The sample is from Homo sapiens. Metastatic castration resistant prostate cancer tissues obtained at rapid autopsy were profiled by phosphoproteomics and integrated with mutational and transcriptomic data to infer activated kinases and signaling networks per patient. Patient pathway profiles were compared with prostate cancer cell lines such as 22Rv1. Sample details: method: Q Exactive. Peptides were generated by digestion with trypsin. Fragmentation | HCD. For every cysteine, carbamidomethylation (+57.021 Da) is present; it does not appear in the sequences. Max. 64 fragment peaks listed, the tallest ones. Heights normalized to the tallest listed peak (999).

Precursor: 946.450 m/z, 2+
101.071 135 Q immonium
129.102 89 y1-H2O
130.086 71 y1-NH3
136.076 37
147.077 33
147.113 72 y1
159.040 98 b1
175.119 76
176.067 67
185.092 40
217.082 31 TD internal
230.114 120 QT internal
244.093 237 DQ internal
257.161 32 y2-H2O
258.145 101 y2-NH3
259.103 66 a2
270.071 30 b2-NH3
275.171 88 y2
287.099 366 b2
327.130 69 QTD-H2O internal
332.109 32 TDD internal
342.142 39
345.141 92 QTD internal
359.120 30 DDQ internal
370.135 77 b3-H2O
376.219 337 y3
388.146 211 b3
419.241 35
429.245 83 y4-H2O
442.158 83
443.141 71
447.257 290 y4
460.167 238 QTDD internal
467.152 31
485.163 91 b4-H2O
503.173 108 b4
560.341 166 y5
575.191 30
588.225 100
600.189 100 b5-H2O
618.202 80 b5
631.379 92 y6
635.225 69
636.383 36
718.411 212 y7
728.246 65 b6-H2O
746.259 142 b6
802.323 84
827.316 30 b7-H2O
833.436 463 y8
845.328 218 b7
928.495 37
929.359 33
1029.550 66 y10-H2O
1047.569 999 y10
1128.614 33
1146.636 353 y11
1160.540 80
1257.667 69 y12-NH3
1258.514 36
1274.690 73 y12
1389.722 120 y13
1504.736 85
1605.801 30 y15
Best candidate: (+43.01)-DQTDDQVTIDSALATQK
Probability correct: 0.99
Molecular formula: C76H126N22O34 | Monoisotopic mass: 1890.8807 Da | Intensity explained: 85% | Source protein: Isocitrate dehydrogenase [NADP], mitochondrial (IDH2, P48735) | Protein's organism: Homo sapiens